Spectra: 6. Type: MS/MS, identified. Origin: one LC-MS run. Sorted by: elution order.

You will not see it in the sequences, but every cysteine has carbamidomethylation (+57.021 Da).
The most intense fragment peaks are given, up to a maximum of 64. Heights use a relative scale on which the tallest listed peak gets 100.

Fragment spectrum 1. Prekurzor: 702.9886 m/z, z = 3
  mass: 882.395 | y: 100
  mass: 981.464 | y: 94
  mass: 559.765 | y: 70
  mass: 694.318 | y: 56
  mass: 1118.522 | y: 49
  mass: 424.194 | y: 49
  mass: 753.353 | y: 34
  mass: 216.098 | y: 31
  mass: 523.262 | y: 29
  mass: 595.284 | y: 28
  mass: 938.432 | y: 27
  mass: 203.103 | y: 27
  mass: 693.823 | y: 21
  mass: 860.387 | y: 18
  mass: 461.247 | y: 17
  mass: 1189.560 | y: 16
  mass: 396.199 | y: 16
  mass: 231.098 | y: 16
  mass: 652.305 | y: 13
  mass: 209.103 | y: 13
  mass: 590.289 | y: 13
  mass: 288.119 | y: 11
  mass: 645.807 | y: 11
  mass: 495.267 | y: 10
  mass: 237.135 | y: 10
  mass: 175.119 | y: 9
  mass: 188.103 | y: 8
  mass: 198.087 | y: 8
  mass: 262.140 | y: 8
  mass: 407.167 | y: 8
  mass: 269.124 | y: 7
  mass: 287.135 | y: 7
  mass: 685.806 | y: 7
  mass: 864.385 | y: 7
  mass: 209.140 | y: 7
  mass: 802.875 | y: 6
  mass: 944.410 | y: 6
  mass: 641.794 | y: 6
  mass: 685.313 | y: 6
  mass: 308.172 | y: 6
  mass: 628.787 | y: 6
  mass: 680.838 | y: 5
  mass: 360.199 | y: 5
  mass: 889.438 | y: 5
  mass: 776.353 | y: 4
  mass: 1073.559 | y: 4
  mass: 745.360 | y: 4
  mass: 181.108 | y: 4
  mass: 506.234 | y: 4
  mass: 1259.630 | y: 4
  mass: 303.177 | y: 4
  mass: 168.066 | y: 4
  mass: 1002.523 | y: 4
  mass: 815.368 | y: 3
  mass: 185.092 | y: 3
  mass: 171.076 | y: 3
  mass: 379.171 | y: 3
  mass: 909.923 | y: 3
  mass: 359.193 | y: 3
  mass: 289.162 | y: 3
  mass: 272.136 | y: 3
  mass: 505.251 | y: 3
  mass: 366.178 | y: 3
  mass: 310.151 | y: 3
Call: TEGVDDETGEALIQRDDDK at M+1
Match confidence: probable, 90%
Other possibilities: -
Ion assignments:
- y2, 262.14
- y6, 776.35
- y7, 889.44
- y8, 1002.52
- y9, 1073.56
- y11, 1259.63
- y12 2+, 680.84
- y13 2+, 745.36
- y14 2+, 802.88
- y15 2+, 860.39
- y16 2+, 909.92
- y17 2+, 938.43
- b2, 231.10
- b3, 288.12
- a2, 203.10

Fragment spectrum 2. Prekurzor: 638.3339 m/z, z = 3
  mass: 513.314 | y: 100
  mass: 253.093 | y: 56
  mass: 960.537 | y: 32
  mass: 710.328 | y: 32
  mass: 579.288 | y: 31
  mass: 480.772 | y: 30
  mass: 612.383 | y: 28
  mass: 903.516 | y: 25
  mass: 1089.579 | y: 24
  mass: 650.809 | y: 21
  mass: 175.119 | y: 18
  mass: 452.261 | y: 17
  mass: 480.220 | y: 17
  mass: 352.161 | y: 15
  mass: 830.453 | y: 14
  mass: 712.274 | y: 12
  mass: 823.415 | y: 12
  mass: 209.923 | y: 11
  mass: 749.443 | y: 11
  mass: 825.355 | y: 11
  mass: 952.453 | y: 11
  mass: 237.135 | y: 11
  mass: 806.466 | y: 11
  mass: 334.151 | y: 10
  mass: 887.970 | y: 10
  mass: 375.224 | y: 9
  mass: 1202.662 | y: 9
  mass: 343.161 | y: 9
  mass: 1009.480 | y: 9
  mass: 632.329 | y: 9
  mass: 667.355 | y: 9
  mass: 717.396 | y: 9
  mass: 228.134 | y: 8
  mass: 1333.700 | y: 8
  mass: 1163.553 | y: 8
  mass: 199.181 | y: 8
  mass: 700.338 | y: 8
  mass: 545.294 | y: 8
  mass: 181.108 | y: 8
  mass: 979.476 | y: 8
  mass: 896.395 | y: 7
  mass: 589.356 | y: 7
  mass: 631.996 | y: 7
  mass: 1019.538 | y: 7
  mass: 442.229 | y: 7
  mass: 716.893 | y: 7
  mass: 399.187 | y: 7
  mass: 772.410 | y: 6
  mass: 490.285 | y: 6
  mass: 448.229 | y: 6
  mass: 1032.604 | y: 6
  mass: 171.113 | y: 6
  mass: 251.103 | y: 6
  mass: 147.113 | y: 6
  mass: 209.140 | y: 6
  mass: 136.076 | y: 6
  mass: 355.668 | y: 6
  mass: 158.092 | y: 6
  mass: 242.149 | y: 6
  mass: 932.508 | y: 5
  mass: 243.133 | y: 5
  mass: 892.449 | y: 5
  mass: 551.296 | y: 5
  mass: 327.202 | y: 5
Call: HDVQVMIEGPGHVPLQR at M+1
Match confidence: secure, 99%
Other possibilities: -
Ion assignments:
- y1, 175.12
- y4, 513.31
- y5, 612.38
- y6, 749.44
- y6 2+, 375.22
- y7, 806.47
- y8, 903.52
- y8 2+, 452.26
- y9, 960.54
- y9 2+, 480.77
- y10, 1089.58
- y10 2+, 545.29
- y11, 1202.66
- y12, 1333.70
- y12 2+, 667.36
- y13 2+, 716.89
- y15 2+, 830.45
- y16 2+, 887.97
- b2, 253.09
- b3, 352.16
- b4, 480.22
- b5, 579.29
- b6, 710.33
- b6 2+, 355.67
- b7, 823.42
- b8, 952.45
- b9, 1009.48
- b11, 1163.55
- b12 2+, 650.81
- b13 2+, 700.34
- y1-NH3, 158.09
- y14-NH3 2+, 772.41
- b3-H2O, 334.15
- a5, 551.30
- prec-H2O 3+, 632.00
- prec-NH3 3+, 632.33
- internal HV-CO, 209.14
- internal VQ, 228.13
- internal HV, 237.14
- internal LQ, 242.15
- internal IE, 243.13
- internal VQV, 327.20
- internal DVQ, 343.16
- internal DVQV, 442.23
- y13 2+ iso1, 717.40

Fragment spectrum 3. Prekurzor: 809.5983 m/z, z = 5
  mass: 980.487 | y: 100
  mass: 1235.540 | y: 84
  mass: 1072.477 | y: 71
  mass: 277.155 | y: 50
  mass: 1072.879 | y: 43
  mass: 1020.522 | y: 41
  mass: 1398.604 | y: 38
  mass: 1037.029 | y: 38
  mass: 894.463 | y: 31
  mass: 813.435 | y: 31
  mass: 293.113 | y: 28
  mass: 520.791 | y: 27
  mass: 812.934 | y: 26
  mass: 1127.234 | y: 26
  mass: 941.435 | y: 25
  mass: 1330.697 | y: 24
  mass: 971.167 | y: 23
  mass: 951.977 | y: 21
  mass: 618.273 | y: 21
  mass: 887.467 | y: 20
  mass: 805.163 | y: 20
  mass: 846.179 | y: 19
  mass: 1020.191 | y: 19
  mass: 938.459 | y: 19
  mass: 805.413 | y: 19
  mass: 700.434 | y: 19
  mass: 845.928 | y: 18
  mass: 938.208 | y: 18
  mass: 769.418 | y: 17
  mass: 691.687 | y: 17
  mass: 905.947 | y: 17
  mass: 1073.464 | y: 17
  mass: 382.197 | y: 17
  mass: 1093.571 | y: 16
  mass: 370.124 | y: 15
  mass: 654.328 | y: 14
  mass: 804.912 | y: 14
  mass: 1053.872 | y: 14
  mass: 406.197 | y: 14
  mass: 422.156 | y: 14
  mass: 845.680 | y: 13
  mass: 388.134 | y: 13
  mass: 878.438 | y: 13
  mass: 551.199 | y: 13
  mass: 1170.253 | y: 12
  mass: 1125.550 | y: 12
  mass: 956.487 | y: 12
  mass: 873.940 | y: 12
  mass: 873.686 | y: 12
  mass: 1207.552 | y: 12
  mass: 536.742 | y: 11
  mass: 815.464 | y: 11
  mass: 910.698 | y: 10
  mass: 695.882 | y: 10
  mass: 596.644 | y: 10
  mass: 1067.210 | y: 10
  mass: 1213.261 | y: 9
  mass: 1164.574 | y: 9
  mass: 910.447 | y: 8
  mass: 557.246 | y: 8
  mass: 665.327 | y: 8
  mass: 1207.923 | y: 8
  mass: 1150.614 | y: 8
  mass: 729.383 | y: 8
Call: IYEEEYGTFGGHPYTLLIGDYSFGRHPQDVALLER at M+1
Match confidence: secure, 99%
Other possibilities: -
Ion assignments:
- y6, 700.43
- y7, 815.46
- y9 2+, 520.79
- y12 2+, 695.88
- y13 2+, 769.42
- y14 2+, 812.93
- y15 2+, 894.46
- y15 3+, 596.64
- y16 2+, 951.98
- y17 2+, 980.49
- y18 2+, 1037.03
- y18 3+, 691.69
- y19 2+, 1093.57
- y19 3+, 729.38
- y23 2+, 1330.70
- y23 3+, 887.47
- y26 3+, 971.17
- y27 3+, 1020.19
- y28 3+, 1053.87
- y29 3+, 1072.88
- y30 3+, 1127.23
- y31 3+, 1170.25
- y32 3+, 1213.26
- b2, 277.16
- b3, 406.20
- internal YE, 293.11
- internal EEE-H2O, 370.12
- internal EEE, 388.13
- internal YEE, 422.16
- internal YEEE, 551.20
- y14 2+ iso1, 813.44
- y27 3+ iso1, 1020.52

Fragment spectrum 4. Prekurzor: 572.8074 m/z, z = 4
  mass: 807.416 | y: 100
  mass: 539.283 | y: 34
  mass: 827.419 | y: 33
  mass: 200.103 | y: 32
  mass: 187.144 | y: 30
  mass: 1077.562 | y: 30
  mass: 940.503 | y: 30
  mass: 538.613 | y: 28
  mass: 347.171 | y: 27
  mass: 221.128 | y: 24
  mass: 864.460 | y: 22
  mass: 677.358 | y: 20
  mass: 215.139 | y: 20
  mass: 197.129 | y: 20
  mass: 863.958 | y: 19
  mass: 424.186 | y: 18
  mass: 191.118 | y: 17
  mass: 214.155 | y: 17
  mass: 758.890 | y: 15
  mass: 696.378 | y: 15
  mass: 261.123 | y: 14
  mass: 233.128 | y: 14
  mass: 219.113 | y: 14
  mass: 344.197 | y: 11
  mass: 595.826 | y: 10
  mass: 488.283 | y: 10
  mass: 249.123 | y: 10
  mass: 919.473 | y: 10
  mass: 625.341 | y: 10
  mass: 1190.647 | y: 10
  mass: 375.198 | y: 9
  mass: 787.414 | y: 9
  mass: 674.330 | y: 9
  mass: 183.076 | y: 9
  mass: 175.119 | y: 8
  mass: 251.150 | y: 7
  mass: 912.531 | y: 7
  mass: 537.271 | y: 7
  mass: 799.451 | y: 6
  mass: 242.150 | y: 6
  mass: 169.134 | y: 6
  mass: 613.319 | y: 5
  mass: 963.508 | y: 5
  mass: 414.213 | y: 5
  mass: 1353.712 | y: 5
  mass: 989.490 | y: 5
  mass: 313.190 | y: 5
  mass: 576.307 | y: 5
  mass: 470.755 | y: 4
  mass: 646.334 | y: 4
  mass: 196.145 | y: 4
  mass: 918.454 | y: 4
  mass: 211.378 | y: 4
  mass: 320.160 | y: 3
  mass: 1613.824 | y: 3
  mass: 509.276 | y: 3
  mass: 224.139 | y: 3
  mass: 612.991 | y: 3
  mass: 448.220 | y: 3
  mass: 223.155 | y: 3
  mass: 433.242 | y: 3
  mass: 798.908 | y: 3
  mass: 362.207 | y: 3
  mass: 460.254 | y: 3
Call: LTFAQLPYYLHLMAHLAER at M+1
Match confidence: secure, 99%
Other possibilities: -
Ion assignments:
- y1, 175.12
- y3, 375.20
- y4, 488.28
- y5, 625.34
- y6, 696.38
- y7, 827.42
- y7 2+, 414.21
- y8, 940.50
- y8 2+, 470.76
- y9, 1077.56
- y9 2+, 539.28
- y10, 1190.65
- y10 2+, 595.83
- y11, 1353.71
- y11 2+, 677.36
- y12 2+, 758.89
- y13, 1613.82
- y13 2+, 807.42
- y13 3+, 538.61
- y14 2+, 863.96
- y14 3+, 576.31
- y16 2+, 963.51
- b2, 215.14
- b3, 362.21
- b4, 433.24
- y13-NH3 2+, 798.91
- y15-NH3 2+, 919.47
- b2-H2O, 197.13
- b3-H2O, 344.20
- b13-H2O 2+, 787.41
- a2, 187.14
- internal FA-CO, 191.12
- internal AQ, 200.10
- internal QL-CO, 214.16
- internal FA, 219.11
- internal TF-CO, 221.13
- internal LH-CO, 223.16
- internal PY-CO, 233.13
- internal QL, 242.15
- internal TF, 249.12
- internal LH, 251.15
- internal PY, 261.12
- internal TFA, 320.16
- internal FAQ, 347.17
- internal PYY, 424.19
- internal TFAQ, 448.22
- internal FAQL, 460.25
- internal LPYY, 537.27
- internal PYYLH, 674.33
- y14 2+ iso1, 864.46

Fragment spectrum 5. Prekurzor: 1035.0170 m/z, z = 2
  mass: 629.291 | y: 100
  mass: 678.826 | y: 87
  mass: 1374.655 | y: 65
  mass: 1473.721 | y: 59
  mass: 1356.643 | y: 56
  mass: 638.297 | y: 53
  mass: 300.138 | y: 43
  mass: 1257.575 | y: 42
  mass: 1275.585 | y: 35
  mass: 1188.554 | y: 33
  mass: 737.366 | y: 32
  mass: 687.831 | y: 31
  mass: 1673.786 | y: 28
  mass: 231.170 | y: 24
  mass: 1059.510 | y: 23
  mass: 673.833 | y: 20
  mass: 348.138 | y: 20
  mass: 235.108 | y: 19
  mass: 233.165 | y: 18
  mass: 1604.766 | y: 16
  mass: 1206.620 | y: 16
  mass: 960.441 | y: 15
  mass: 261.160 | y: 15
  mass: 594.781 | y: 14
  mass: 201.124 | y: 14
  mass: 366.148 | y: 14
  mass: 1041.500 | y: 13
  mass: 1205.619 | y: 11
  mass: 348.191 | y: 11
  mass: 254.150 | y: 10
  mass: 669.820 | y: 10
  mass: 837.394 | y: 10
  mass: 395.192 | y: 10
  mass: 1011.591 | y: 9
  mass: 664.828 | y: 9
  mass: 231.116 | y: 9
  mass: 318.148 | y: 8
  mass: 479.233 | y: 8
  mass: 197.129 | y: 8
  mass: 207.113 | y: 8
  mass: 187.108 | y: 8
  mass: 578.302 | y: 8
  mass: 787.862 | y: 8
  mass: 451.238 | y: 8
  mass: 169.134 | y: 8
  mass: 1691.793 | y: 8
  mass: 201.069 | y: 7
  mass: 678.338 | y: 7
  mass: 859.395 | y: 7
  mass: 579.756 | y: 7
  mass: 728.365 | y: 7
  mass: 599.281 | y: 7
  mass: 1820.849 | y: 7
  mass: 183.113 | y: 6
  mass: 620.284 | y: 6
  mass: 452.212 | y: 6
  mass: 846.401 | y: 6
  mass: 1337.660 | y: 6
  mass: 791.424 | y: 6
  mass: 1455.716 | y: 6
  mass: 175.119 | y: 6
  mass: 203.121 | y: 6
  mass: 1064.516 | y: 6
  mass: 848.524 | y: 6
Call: VTAFDSTHTVESVVMSFIV
Match confidence: secure, 99%
Other possibilities: -
Mass error: +0.4 ppm
Ion assignments:
- y2, 231.17
- b2, 201.12
- b8, 859.40
- b9, 960.44
- b10, 1059.51
- b11, 1188.55
- b11 2+, 594.78
- b12, 1275.59
- b12 2+, 638.30
- b13, 1374.66
- b13 2+, 687.83
- b14, 1473.72
- b14 2+, 737.37
- b15, 1604.77
- b16, 1691.79
- b16 2+, 846.40
- y5-H2O, 578.30
- b2-H2O, 183.11
- b3-H2O, 254.15
- b10-H2O, 1041.50
- b12-H2O, 1257.58
- b12-H2O 2+, 629.29
- b13-H2O, 1356.64
- b13-H2O 2+, 678.83
- b14-H2O, 1455.72
- b14-H2O 2+, 728.37
- b16-H2O, 1673.79
- b16-H2O 2+, 837.39
- b17-H2O, 1820.85
- internal SV, 187.11
- internal VM-CO, 203.12
- internal SF-CO, 207.11
- internal VM, 231.12
- internal FI-CO, 233.17
- internal SF, 235.11
- internal FI, 261.16
- internal VMS-H2O, 300.14
- internal VMS, 318.15
- internal MSF-H2O, 348.14
- internal SFI, 348.19
- internal MSF, 366.15
- internal MSFI, 479.23

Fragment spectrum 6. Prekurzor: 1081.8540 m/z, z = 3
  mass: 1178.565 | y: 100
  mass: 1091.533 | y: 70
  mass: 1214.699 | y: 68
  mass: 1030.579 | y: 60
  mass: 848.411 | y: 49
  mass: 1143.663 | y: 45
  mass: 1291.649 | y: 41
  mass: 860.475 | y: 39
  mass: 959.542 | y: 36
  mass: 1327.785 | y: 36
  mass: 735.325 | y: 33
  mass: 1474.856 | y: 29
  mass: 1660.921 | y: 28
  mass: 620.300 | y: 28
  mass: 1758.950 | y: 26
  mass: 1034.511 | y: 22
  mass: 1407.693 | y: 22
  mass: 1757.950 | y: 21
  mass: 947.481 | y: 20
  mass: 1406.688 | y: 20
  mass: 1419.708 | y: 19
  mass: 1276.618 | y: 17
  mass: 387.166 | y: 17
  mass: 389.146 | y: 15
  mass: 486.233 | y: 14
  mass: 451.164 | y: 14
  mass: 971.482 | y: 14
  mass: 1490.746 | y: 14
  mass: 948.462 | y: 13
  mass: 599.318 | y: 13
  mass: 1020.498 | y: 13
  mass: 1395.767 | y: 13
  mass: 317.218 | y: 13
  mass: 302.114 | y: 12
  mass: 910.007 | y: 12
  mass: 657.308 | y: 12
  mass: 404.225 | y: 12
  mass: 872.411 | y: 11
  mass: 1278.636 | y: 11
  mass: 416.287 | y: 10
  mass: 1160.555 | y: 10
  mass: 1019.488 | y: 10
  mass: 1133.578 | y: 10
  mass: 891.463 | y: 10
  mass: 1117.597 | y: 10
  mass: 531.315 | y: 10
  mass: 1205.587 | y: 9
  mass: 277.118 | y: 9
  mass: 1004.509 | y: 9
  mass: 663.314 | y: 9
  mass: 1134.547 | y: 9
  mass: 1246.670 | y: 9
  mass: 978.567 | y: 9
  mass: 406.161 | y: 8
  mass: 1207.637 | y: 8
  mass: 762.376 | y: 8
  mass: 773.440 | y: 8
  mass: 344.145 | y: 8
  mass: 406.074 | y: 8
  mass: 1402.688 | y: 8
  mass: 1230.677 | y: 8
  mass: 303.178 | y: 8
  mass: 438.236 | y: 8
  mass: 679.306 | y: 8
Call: WAEVLSADVYAAFEEAAQLSGSVLDSETGAR at M+1
Match confidence: secure, 99%
Other possibilities: -
Ion assignments:
- y3, 303.18
- y4, 404.23
- y6, 620.30
- y7, 735.33
- y8, 848.41
- y9, 947.48
- y10, 1034.51
- y11, 1091.53
- y12, 1178.57
- y13, 1291.65
- y14, 1419.71
- y15, 1490.75
- y20 2+, 1019.49
- b3, 387.17
- b4, 486.23
- b5, 599.32
- b8, 872.41
- b9, 971.48
- b10, 1134.55
- b11, 1205.59
- b12, 1276.62
- y12-H2O, 1160.56
- y14-NH3, 1402.69
- internal FE, 277.12
- internal FEE, 406.16

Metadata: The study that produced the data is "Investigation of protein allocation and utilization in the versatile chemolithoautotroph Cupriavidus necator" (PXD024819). Sample organism: Cupriavidus necator H16. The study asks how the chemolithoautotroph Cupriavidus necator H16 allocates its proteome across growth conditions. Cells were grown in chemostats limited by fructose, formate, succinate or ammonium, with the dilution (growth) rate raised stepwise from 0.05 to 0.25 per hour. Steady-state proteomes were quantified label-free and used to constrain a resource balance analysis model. Cleavage enzyme: trypsin. Peptides were fragmented with HCD and the spectra were recorded on Q Exactive HF.